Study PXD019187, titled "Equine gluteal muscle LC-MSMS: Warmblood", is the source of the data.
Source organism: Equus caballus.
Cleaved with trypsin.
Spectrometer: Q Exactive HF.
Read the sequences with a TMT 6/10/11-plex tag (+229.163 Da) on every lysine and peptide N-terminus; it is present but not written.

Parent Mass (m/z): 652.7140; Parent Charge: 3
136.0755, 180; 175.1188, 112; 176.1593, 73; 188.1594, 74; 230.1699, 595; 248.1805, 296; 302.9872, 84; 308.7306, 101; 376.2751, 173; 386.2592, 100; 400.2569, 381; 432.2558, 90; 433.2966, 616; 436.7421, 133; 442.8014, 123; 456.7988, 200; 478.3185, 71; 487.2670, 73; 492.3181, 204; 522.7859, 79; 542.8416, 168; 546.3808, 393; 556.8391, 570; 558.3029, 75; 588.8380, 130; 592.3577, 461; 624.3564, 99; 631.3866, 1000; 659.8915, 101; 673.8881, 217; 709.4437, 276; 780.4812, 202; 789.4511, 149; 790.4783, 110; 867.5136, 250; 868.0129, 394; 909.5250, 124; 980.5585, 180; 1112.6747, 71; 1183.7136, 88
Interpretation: M[+15.9949]KEIAEAYLGK (prob. 99%)
Chemical formula: C80[13C]12H153N16[15N]3O24S; Monoisotopic mass: 1955.1370 Da; Mass error: -8.6 ppm; Matched intensity: 49%; Bond coverage: 9 of 10; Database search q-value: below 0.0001; Neutral mass: 1955.120 Da; Residues whose order the peaks leave open: K2-E3
Peak assignments:
376.2751 y1
433.2966 y2
546.3808 y3
709.4437 y4
780.4812 y5
909.5250 y6
980.5585 y7
790.4783 y10(2+)
432.2558 b3(2+)
588.8380 b6(2+)
624.3564 b7(2+)
1112.6747 b6-CH4SO
1183.7136 b7-CH4SO
631.3866 parent-CH4SO(3+)
136.0755 imm. Y
230.1699 cleaved tag